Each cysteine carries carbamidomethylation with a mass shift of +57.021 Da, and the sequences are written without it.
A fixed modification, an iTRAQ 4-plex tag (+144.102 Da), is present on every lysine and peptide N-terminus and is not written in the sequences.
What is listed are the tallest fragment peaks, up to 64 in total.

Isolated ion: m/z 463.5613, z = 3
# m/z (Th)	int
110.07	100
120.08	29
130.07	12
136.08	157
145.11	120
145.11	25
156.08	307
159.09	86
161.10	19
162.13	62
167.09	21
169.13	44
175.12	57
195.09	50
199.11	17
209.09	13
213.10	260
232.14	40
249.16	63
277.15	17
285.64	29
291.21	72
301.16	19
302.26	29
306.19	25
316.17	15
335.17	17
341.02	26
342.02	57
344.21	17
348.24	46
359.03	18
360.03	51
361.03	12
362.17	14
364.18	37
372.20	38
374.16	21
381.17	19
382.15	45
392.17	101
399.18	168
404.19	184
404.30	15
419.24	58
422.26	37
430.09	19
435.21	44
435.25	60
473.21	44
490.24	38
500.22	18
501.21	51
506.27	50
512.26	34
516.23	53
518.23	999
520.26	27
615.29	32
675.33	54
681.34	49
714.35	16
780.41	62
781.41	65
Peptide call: SGDNPVYIWGH (almost certain, 99%)
Monoisotopic mass: 1387.6642 Da; Explained intensity: 65%; Bonds covered: 9 of 10; Protein: Lysophosphatidylserine lipase ABHD12 (Abhd12, Q99LR1); Protein's organism: Mus musculus; Neutral mass: 1387.662 Da
Fragment ions:
110.07  immonium H
136.08  immonium Y
145.11  cleaved tag
156.08  y1
159.09  immonium W
195.09  y2-H2O
213.10  y2
232.14  b1
249.16  internal YI-CO
277.15  internal YI
381.17  y3-H2O
399.18  y3
404.19  b3
490.24  a4
500.22  b4-H2O
501.21  b4-NH3
512.26  y4
518.23  b4
520.26  internal YIWG
615.29  b5
675.33  y5
714.35  b6

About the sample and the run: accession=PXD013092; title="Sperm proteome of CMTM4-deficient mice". The sample comes from Mus musculus. Sample conditions: material: sperm; itraq mix: Cmtm4 knockout and wild type. Protease for the digest: trypsin. The experiment used Q Exactive as its mass spectrometer.